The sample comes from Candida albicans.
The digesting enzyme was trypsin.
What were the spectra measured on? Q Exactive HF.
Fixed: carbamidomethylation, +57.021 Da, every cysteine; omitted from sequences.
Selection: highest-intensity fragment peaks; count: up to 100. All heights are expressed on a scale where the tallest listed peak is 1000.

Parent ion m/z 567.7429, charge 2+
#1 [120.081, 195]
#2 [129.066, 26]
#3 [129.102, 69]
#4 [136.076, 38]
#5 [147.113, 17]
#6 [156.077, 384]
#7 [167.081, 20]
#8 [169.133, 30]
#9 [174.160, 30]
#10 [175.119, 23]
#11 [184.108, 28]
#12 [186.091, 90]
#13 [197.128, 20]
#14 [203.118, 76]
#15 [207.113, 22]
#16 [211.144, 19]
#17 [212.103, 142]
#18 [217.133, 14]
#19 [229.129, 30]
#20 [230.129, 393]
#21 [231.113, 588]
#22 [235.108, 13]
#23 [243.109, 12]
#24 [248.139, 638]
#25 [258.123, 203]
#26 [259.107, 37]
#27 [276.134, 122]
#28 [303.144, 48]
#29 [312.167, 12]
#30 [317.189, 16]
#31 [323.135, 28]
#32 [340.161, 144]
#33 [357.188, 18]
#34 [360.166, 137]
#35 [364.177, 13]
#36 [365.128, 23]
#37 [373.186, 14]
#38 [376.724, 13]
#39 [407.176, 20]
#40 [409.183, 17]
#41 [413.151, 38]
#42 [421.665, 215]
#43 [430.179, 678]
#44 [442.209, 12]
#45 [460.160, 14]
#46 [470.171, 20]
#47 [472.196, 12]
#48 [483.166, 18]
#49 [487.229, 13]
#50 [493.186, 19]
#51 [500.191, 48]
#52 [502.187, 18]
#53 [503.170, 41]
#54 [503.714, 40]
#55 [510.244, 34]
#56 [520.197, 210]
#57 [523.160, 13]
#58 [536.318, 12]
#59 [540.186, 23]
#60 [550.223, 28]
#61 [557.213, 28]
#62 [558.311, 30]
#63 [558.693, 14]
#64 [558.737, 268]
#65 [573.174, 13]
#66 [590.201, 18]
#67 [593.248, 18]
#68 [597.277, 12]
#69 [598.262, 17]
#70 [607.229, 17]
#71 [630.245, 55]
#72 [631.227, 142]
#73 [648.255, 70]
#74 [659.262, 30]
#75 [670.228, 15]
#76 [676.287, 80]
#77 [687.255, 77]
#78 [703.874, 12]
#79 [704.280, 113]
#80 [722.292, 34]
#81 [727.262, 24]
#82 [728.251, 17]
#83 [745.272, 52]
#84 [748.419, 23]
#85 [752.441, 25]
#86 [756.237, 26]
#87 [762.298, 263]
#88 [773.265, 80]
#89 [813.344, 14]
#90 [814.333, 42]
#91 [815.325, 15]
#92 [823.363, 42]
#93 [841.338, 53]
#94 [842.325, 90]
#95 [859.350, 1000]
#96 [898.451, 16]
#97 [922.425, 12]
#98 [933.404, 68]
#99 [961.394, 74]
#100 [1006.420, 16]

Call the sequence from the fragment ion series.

The precursor, m/z 567.7429 with charge state 2+, has neutral mass 1133.471 Da.

y series read C-terminus first; origin at water plus a proton (19.018):
y1 156.077: +137.059 = H
y2 303.144: +147.067 = F
y3 360.166: +57.022 = G
y4 520.197: +160.031 = C(+57.02)
y5 648.255: +128.058 = Q
y6 762.298: +114.043 = N
y7 859.350: +97.052 = P
y8 1006.420: +147.070 = F
Spacing between the final y ion and MH+: 128.06 = Q

Start at 1.007 (a proton) and follow the b series from the N-terminus:
b2 276.134: +275.127 = a gap that fits F + Q, or K + M(+15.99) (order open)
b3 373.186: +97.052 = P
b4 487.229: +114.043 = N

So the match is QFPNQCGFH, and its mass works out to 1133.471 Da.

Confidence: near certain, 99%
Fragment ions: 859.350: y7 | 430.179: y7++ | 248.139: a2 | 156.077: y1 | 558.737: p-H2O++ | 762.298: y6 | 421.665: y7-NH3++ | 520.197: y4 | 258.123: b2-H2O | 120.081: immonium F | 340.161: internal PNQ | 212.103: internal PN | 631.227: y5-NH3 | 360.166: y3 | 276.134: b2 | 704.280: internal PNQCGF | 842.325: y7-NH3 | 961.394: b8-H2O | 648.255: y5 | 745.272: y6-NH3 | 500.191: internal PNQC | 303.144: y2 | 814.333: b7-H2O | 503.714: y8++ | 259.107: b2-NH3 | 184.108: internal PN-CO | 557.213: internal PNQCG | 365.128: internal CGF | 493.186: internal QCGF | 502.187: y4-H2O | 598.262: b5-NH3 | 1006.420: y8 | 460.160: internal NQCG | 373.186: b3 | 487.229: b4 | 243.109: internal NQ | 597.277: b5-H2O